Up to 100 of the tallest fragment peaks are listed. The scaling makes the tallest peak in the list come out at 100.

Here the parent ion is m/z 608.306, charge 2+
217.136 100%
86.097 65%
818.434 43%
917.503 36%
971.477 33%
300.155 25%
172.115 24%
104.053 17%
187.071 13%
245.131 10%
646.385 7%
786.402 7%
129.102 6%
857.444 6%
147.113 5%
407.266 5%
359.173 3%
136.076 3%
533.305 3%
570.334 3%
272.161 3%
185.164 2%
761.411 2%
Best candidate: MINASEYFIK (prob. 0.99)
Molecular formula: C56H86N12O16S; Matched intensity: 62%; Bonds covered: 6 of 9; Organism: Pseudomonas putida
Identified fragments:
m/z 217.136: a(2)
m/z 86.097: Imm-L/I
m/z 971.477: y(8)
m/z 104.053: Imm-M
m/z 245.131: b(2)
m/z 786.402: y(6)
m/z 129.102: y(1)-H2O
m/z 857.444: y(7)
m/z 147.113: y(1)
m/z 407.266: y(3)
m/z 359.173: b(3)
m/z 136.076: Imm-Y
m/z 570.334: y(4)
Likely interfering peptide: DAIVGDLSGLTR [z=2] - b(2) 187.071, b(3) 300.155, y(5) 533.305, y(6) 646.385, y(7) 761.411, y(8) 818.434, y(9) 917.503

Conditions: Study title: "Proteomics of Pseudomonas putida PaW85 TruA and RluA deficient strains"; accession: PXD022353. This one is from Pseudomonas putida KT2440. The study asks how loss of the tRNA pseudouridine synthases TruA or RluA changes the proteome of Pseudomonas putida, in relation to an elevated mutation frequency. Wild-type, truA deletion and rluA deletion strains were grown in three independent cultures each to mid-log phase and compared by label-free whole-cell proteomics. Experimental condition: strain: PaW85 (KT2440 isogenic); material: whole cells; genotype: wild type; medium: M9 glucose + casamino acids; time: mid-log phase. The sample was digested using trypsin. Source instrument: LTQ Orbitrap XL.